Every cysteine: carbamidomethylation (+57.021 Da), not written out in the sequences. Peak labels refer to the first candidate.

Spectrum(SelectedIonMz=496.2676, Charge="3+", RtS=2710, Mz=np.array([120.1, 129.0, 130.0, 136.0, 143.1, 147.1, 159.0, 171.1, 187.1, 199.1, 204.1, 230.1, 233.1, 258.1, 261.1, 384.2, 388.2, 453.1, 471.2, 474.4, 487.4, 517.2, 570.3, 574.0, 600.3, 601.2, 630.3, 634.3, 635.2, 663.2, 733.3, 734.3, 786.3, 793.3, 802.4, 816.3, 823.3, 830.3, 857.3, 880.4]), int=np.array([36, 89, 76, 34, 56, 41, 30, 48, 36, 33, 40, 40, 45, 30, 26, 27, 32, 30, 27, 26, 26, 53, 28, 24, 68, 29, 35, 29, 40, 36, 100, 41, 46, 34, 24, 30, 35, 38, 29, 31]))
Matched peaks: 147.1 -> y1 +K | 204.1 -> y2 +G | 388.2 -> y4 +AI | 517.2 -> y5 +E | 630.3 -> y6 +I | 816.3 -> y8 +DA | 384.2 -> b4 | 471.2 -> b5 +S | 600.3 -> b6 +E | 786.3 -> b8 +AD | 857.3 -> b9 +A | 453.1 -> b5-H2O | 129.0 -> a1 or y1-H2O | 601.2 -> b6 M+1
Peptide candidates: {"RVGASEADAIEAIGK": "high"}
Chemical formula: C62H107N19O23; Calculated monoisotopic mass: 1485.7787 Da; Precursor mass error: +1.5 ppm; Share of listed intensity explained: 36%; Backbone bonds with an ion: 10 of 14; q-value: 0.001; Protein match: Band 7 domain-containing protein (A0A913WYE1); Taxon: Exaiptasia diaphana

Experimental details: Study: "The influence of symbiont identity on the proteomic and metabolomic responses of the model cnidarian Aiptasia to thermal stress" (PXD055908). The sample was sourced from Exaiptasia diaphana. Sample details: material: host tissue fraction (symbionts removed). Digestion of the proteins employed trypsin. Data were collected with HCD fragmentation on Orbitrap Fusion Lumos. MS2 resolution: low (0.5 m/z tolerance).